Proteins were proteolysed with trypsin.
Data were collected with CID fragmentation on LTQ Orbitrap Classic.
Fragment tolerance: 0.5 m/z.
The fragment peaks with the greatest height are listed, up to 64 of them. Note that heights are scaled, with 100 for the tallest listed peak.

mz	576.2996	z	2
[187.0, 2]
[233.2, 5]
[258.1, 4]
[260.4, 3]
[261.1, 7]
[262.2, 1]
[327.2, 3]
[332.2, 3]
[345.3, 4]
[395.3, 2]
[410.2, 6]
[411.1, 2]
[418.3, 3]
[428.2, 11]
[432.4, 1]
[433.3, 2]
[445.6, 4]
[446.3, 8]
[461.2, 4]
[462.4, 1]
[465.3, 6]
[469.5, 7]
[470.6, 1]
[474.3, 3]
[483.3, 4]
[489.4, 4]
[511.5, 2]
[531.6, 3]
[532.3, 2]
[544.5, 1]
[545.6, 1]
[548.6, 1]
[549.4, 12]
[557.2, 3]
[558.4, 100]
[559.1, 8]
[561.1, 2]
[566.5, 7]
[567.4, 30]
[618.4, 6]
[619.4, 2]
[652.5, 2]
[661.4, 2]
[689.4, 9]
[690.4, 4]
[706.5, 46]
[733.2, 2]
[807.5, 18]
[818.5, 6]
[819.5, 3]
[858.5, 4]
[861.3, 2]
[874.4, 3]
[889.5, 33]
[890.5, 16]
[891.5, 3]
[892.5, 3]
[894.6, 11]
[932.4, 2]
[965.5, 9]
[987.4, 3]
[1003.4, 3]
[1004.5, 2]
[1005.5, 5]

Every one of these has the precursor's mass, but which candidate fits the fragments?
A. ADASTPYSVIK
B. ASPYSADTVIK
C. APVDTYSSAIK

Answer: A
The b and y ions that match come to 12 for A, 4 for B and 4 for C.

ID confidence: 0.99
Matched peaks:
- b3, 258.1
- b4-H2O, 327.2
- b4, 345.3
- b5-H2O, 428.2
- y4, 446.3
- y9++, 483.3
- precursor-H2O++, 567.4
- y6-NH3, 689.4
- y6-NH3 iso1, 690.4
- y6, 706.5
- y7, 807.5
- b9-H2O, 874.4
- y8, 894.6
- y9, 965.5
- b10-H2O, 987.4
- b10, 1005.5